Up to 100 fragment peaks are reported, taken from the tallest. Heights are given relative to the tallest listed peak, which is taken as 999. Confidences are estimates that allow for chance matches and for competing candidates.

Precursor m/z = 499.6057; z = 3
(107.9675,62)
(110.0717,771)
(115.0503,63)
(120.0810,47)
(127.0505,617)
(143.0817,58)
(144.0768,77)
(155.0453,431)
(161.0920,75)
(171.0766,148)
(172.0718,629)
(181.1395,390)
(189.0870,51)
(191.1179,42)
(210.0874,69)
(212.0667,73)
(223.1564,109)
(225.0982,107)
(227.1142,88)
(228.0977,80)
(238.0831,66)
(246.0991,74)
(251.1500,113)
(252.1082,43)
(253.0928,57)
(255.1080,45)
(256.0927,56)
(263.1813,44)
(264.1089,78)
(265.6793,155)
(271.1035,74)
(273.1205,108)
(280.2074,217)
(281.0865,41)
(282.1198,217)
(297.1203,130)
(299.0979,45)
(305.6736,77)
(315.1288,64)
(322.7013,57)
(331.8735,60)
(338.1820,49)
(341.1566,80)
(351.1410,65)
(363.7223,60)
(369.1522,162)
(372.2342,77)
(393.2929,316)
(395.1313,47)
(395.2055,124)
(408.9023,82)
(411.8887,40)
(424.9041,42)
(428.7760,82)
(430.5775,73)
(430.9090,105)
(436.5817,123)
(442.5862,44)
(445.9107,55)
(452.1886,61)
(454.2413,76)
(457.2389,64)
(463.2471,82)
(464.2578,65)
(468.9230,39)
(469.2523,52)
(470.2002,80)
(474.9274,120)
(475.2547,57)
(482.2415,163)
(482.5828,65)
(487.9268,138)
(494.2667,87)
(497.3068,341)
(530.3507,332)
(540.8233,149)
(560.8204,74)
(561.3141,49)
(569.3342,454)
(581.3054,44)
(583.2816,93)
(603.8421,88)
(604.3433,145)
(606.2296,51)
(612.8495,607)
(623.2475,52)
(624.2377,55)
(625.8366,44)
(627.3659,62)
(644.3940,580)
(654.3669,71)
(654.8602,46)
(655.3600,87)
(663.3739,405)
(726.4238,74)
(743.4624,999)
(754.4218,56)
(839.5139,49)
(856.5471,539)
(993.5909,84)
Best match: GNTSGSHIVNHLVR[+6.0201]
Probability: 0.99
Elemental formula: C56[13C]6H103N23O20
Calculated monoisotopic mass: 1495.7951 Da
Share of listed intensity explained: 69%
Bonds covered: 12 of 13
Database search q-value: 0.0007
Protein: Regulator of nonsense transcripts 1 (UPF1, Q92900)
Protein positions: 149-162
Taxon: Homo sapiens
Residues whose order the peaks leave open: G1-N2
Ion assignments:
m/z 110.0717: imm. H
m/z 144.0768: a2
m/z 155.0453: b2-NH3
m/z 161.0920: internal TS-CO
m/z 171.0766: internal TS-H2O
m/z 172.0718: b2
m/z 181.1395: y1
m/z 189.0870: internal TS
m/z 223.1564: internal HI-CO
m/z 225.0982: internal SH
m/z 251.1500: internal HI
m/z 252.1082: internal NH
m/z 255.1080: b3-H2O
m/z 256.0927: b3-NH3
m/z 263.1813: y2-NH3
m/z 264.1089: internal GSH-H2O
m/z 265.6793: y4²⁺
m/z 273.1205: b3
m/z 280.2074: y2
m/z 282.1198: internal GSH
m/z 322.7013: y5²⁺
m/z 338.1820: internal SHI
m/z 363.7223: y6-NH3²⁺
m/z 369.1522: internal SGSH
m/z 372.2342: y6²⁺
m/z 393.2929: y3
m/z 395.2055: internal GSHI
m/z 408.9023: y11³⁺
m/z 428.7760: y7²⁺
m/z 442.5862: y12³⁺
m/z 497.3068: y8²⁺
m/z 530.3507: y4
m/z 540.8233: y9²⁺
m/z 560.8204: y10-NH3²⁺
m/z 569.3342: y10²⁺
m/z 603.8421: y11-H2O²⁺
m/z 612.8495: y11²⁺
m/z 624.2377: b7-NH3
m/z 627.3659: y5-NH3
m/z 644.3940: y5
m/z 654.3669: y12-H2O²⁺
m/z 654.8602: y12-NH3²⁺
m/z 663.3739: y12²⁺
m/z 743.4624: y6
m/z 839.5139: y7-NH3
m/z 856.5471: y7

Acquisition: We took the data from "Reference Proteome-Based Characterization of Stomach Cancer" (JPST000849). The origin of the sample is Homo sapiens. Experimental condition: strain: SNU-1; material: cells; health: stomach cancer; fraction: fraction 7. The protein sample was treated with trypsin for digestion. Spectra from Q Exactive, fragmentation method HCD.